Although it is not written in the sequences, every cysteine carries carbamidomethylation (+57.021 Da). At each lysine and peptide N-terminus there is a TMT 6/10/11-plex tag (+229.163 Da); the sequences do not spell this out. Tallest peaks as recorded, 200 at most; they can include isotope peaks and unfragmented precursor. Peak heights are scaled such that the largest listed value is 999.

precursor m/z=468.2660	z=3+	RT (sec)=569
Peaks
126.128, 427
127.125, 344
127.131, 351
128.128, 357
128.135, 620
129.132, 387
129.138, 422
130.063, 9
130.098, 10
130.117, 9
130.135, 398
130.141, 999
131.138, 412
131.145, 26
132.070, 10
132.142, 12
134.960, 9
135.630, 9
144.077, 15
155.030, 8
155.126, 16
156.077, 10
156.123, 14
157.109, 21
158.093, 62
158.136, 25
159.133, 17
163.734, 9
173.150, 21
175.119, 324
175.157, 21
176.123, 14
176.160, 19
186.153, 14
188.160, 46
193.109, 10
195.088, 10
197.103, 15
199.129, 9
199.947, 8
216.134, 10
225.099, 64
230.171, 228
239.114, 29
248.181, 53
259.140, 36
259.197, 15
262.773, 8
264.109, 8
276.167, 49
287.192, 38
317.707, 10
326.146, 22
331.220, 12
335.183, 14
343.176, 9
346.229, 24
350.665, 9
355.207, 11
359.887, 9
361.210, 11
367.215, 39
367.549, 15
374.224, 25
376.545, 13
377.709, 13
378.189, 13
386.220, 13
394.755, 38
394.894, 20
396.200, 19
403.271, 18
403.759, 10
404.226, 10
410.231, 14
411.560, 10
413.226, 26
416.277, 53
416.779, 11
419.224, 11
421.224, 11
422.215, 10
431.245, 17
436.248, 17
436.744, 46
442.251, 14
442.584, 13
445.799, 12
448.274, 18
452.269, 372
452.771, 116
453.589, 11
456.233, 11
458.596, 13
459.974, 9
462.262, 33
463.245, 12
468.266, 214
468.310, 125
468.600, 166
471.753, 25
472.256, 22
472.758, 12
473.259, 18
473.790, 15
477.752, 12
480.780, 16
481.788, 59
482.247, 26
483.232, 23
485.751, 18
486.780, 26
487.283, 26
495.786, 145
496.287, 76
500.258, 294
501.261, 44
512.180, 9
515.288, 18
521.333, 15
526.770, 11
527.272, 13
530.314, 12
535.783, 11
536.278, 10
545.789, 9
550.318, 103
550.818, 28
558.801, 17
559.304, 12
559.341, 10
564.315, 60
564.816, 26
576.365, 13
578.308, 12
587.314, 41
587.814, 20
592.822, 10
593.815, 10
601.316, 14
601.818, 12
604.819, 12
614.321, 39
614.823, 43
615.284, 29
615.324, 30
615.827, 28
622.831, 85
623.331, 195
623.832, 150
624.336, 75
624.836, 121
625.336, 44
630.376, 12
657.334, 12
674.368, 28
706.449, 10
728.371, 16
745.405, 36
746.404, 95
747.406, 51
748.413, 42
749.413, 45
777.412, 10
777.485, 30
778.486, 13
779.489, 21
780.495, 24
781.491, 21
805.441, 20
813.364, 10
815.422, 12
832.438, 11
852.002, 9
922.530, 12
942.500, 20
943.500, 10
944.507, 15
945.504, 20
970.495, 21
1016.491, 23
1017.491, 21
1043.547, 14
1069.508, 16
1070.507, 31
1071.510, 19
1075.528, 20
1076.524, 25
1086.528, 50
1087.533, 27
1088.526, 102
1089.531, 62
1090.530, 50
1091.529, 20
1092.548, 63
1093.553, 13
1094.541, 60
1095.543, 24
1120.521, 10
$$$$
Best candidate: GSGKDSHTR - confident, 99%
Molecular formula: C52[13C]8H101N17[15N]2O19
Monoisotopic mass: 1401.7730 Da
Mass error: +2.2 ppm
Explained intensity: 67%
Cleavages seen: 8 of 8
Taxon: Mus musculus
Residues the ladder does not order: none
Annotation: y(1) = 175.119 | y(2) = 276.167 | y(3) = 413.226 | y(4) = 500.258 | y(5) = 615.284 | y(6)²⁺ = 486.780 | y(7)²⁺ = 515.288 | y(8)²⁺ = 558.801 | b(1) = 287.192 | b(2) = 374.224 | b(3) = 431.245 | b(4)²⁺ = 394.755 | b(5)²⁺ = 452.269 | b(6)²⁺ = 495.786 | b(7)²⁺ = 564.315 | y(1)-H2O = 157.109 | y(1)-NH3 = 158.093 | y(2)-NH3 = 259.140 | y(3)-NH3 = 396.200 | y(4)-H2O = 482.247 | y(4)-NH3 = 483.232 | a(1) = 259.197 | a(2) = 346.229 | p-H2O³⁺ = 462.262 | p³⁺ = 468.266 | internal SH-CO = 197.103 | internal SH = 225.099 | internal HT = 239.114 | internal SHT = 326.146 | internal GKD = 530.314 | cleaved tag = 230.171 | reporter = 126.128 | reporter = 127.125 | reporter = 127.131 | reporter = 128.128 | reporter = 128.135 | reporter = 129.132 | reporter = 129.138 | reporter = 130.135 | reporter = 130.141 | reporter = 131.138 | reporter = 131.145 | reporter+i = 132.142 | y(1)+i = 176.123 | b(5)²⁺+i = 452.771 | p³⁺+i = 468.600 | y(6)²⁺+i = 487.283 | b(6)²⁺+i = 496.287 | y(4)+i = 501.261 | y(8)²⁺+i = 559.304 | b(7)²⁺+i = 564.816

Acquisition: The sample under study is from Mus musculus. Experimental condition: material: spinal cord, Triton X-100 insoluble fraction; extract: 0.5% Triton X-100 insoluble fraction. The enzyme used for digestion was trypsin. Acquisition instrument: Orbitrap Fusion Lumos.